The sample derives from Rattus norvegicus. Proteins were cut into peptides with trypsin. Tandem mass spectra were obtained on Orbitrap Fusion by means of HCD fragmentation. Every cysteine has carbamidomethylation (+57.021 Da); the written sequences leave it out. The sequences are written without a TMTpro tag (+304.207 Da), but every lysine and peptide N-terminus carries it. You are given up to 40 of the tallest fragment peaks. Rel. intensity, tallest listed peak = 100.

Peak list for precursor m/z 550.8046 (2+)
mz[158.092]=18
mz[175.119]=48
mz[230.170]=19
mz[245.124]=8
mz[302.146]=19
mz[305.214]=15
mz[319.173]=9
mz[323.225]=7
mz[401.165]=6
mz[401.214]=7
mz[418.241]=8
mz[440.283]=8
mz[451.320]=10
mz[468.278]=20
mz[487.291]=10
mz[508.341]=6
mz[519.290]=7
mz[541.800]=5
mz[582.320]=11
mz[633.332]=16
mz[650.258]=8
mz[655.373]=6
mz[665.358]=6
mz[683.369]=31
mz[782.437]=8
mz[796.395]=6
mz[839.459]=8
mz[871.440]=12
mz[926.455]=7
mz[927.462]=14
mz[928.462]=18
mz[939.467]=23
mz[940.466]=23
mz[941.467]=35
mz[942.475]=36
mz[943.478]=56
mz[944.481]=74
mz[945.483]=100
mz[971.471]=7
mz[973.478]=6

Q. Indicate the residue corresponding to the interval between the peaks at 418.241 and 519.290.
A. gap=101.049; residue=threonine (T); residue mass=101.048

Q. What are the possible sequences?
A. YGGTVGSR
Assignment confidence: 99%

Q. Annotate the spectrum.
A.
175.119 y1
319.173 y3
418.241 y4
519.290 y5
633.332 y7
468.278 b1
582.320 b3
683.369 b4
782.437 b5
839.459 b6
158.092 y1-NH3
245.124 y2-NH3
302.146 y3-NH3
401.214 y4-NH3
665.358 b4-H2O
440.283 a1
655.373 a4
541.800 parent-H2O++
305.214 tag ion

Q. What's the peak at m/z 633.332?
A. What appears at m/z 633.332 is y7, namely the last 7 residues (GGTVGSR), charge 1+.

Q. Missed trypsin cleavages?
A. No missed sites.

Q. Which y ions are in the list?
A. y1, y3, y4, y5 and y7.